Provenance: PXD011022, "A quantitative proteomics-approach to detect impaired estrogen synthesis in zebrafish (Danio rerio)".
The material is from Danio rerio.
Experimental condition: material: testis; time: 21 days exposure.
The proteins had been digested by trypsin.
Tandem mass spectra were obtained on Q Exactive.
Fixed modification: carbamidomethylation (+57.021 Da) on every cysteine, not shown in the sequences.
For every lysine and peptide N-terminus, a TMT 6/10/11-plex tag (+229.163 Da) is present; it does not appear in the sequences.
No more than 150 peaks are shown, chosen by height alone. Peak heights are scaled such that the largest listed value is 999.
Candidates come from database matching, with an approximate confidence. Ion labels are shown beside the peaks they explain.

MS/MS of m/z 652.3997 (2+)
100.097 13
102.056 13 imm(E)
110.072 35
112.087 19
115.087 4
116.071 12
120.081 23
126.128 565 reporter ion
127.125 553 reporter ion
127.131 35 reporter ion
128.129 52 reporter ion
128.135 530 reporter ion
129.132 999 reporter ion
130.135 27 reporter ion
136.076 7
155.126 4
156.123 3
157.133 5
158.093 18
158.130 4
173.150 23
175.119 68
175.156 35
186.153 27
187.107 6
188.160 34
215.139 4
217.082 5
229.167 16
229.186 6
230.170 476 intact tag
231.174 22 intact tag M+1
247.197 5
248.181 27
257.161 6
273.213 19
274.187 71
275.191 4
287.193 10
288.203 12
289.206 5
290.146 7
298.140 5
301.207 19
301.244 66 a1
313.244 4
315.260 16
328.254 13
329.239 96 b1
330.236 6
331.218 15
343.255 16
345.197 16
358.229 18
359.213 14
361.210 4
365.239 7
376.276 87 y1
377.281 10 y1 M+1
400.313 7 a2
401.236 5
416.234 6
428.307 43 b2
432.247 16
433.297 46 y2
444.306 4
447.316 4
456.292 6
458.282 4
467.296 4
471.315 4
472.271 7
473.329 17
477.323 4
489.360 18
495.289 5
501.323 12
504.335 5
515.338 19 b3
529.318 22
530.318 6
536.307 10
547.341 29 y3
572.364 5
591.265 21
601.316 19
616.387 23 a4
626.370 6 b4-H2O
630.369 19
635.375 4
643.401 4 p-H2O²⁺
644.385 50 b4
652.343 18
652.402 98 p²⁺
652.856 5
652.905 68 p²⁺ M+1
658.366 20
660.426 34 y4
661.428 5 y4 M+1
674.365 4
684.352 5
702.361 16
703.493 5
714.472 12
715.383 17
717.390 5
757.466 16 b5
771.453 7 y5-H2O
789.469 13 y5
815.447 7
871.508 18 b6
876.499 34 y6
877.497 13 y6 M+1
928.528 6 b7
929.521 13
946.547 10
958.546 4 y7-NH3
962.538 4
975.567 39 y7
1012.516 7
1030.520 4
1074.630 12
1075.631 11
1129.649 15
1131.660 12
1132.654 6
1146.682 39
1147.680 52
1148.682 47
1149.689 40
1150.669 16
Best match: VVSELNGK, probability 99%
Modifications: only the fixed ones
Chemical formula: C52[13C]8H104N12[15N]2O17
Precursor mass error: -4.9 ppm
Matched intensity: 76%
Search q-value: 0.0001
Neutral mass: 1302.785 Da
Order not shown by the fragments: none